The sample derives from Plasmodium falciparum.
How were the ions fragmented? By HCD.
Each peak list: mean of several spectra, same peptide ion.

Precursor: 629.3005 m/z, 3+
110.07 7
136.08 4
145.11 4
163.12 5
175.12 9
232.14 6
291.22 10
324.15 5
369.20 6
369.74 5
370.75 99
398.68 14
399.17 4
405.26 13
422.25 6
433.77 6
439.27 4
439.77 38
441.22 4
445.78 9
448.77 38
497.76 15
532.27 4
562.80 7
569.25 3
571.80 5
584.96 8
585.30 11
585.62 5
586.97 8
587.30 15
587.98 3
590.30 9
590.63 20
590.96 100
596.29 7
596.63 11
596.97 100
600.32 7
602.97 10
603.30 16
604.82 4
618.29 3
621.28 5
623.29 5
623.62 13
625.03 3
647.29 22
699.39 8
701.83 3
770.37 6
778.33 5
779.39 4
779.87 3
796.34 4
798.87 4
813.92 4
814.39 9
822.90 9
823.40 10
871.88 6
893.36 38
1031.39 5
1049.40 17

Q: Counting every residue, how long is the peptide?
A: It contains 13 residues.

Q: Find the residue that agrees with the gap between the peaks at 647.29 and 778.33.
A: Observed difference: 131.04. Matching residue: methionine (M). Residue mass: 131.04.

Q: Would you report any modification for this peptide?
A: Yes, the peptide carries an iTRAQ 4-plex tag on the N-terminus, phosphorylation on S8 and an iTRAQ 4-plex tag on K10.

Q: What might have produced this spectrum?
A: (+144.10)-SHYDMNSS(+79.97)PK(+144.10)PVR, probability 95%

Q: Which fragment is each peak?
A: 110.07 = imm H, 136.08 = imm Y, 145.11 = whole tag, 175.12 = y1, 232.14 = b1, 324.15 = b4^2, 369.20 = b2, 370.75 = y5^2, 405.26 = y6-H3PO4^2, 448.77 = y7-H3PO4^2, 497.76 = y7^2, 623.29 = precursor-H2O^3, 623.62 = precursor-NH3^3, 647.29 = b4, 778.33 = b5